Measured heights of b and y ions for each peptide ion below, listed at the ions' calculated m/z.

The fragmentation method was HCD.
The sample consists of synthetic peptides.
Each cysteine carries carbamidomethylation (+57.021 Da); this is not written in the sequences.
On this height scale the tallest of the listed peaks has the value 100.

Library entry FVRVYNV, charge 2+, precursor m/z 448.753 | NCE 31
118.086 43 y1
232.129 14 y2
247.144 9 b2
251.660 1 b4^2
333.192 3 b5^2
390.214 2 b6^2
395.193 1 y3
403.245 44 b3
502.314 34 b4
650.362 42 y5
665.377 71 b5
749.430 15 y6
779.420 100 b6

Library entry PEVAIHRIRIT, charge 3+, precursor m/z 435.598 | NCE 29
227.103 15 b2
326.171 2 b3
398.251 2 y6^2
454.793 3 y7^2
490.312 19 y8^2
502.335 2 y4
539.846 75 y9^2
604.367 100 y10^2

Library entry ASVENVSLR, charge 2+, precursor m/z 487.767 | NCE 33
159.076 15 b2
175.119 16 y1
258.145 3 b3
288.203 4 y2
375.235 31 y3
387.187 2 b4
408.732 2 y7^2
474.303 18 y4
588.346 62 y5
717.389 100 y6
816.457 31 y7
903.489 8 y8

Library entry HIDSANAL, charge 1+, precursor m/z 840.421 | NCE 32
251.150 100 b2
317.182 3 y3
366.177 48 b3
453.209 26 b4
524.246 30 b5
590.278 3 y6
638.289 48 b6
709.326 57 b7

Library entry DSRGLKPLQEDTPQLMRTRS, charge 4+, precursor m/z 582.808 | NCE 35
106.050 6 y1
329.188 6 b6^2
359.167 9 b3
363.199 6 y3
377.714 46 b7^2
416.189 6 b4
434.256 29 b8^2
494.771 31 y8^2
498.285 6 b9^2
529.273 37 b5
545.295 100 y9^2
557.954 34 y14^3
562.807 9 b10^2
600.653 3 y15^3
602.809 43 y10^2
620.320 9 b11^2
657.368 66 b6
667.330 66 y11^2
670.844 9 b12^2
731.359 80 y12^2
787.901 29 y13^2
836.428 17 y14^2

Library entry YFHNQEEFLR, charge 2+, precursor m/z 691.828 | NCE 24
175.119 4 y1
288.203 1 y2
311.139 2 b2
435.271 3 y3
448.198 17 b3
536.762 100 y8^2
562.241 4 b4
564.314 4 y4
610.296 16 y9^2
690.299 3 b5
693.357 5 y5
819.342 2 b6
821.415 7 y6
935.458 25 y7
948.385 2 b7
1072.517 12 y8
1095.453 1 b8
1208.537 2 b9

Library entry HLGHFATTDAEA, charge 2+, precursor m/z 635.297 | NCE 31
219.098 4 y2
251.150 8 b2
290.135 2 y3
308.172 1 b3
332.172 7 b6^2
382.696 7 b7^2
433.219 4 b8^2
445.231 6 b4
490.733 100 b9^2
526.251 39 b10^2
590.773 18 b11^2
592.299 8 b5
663.336 11 b6
764.384 4 b7
865.432 2 b8
980.458 11 b9
1019.443 1 y10
1051.496 13 b10

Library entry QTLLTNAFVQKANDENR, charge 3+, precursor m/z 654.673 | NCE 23
230.114 11 b2
289.162 3 y2
343.198 4 b3
418.204 4 y3
423.707 4 y7^2
456.282 2 b4
487.736 4 y8^2
533.231 1 y4
537.270 6 y9^2
610.805 11 y10^2
646.323 16 y11^2
647.274 4 y5
703.345 42 y12^2
718.311 7 y6
753.868 100 y13^2
810.410 41 y14^2
846.406 3 y7
866.952 39 y15^2
917.476 6 y16^2
974.465 3 y8
1073.533 1 y9

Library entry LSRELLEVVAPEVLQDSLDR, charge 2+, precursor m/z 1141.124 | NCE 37
175.119 81 y1
201.123 7 b2
357.224 13 b3
486.267 11 b4
490.262 100 y4
605.289 7 y5
712.435 6 b6
841.478 31 b7
846.432 7 y7
940.546 17 b8
945.500 17 y8
1039.615 17 b9
1110.652 38 b10
1171.595 36 y10
1242.632 29 y11
1336.747 22 b12
1341.701 29 y12
1435.816 6 b13
1440.769 24 y13
1569.812 12 y14
1682.896 16 y15
1791.985 24 b16
1795.980 5 y16
1925.023 8 y17

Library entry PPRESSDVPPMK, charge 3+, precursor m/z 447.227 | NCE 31
147.113 32 y1
195.113 3 b2
236.633 14 y4^2
240.632 2 b4^2
278.153 9 y2
327.664 1 b6^2
375.206 27 y3
385.177 91 b7^2
434.712 81 b8^2
472.259 80 y4
480.257 3 b4
483.238 29 b9^2
531.764 7 b10^2
571.327 14 y5
573.285 1 y10^2
597.285 3 b11^2
621.811 100 y11^2
686.354 2 y6
769.348 48 b7
773.386 3 y7
868.416 33 b8

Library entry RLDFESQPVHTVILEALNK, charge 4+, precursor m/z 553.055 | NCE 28
147.113 10 y1
261.156 14 y2
331.169 12 b5^2
344.205 10 y6^2
374.240 8 y3
374.685 8 b6^2
385.219 21 b3
445.277 23 y4
532.288 60 b4
569.335 29 y10^2
574.320 37 y5
605.304 7 b10^2
655.828 19 b11^2
661.330 69 b5
667.396 100 y12^2
687.404 26 y6
705.362 34 b12^2
761.904 32 b13^2
774.941 21 y14^2
800.488 14 y7
818.446 8 b14^2
876.421 12 b7
1000.604 5 y9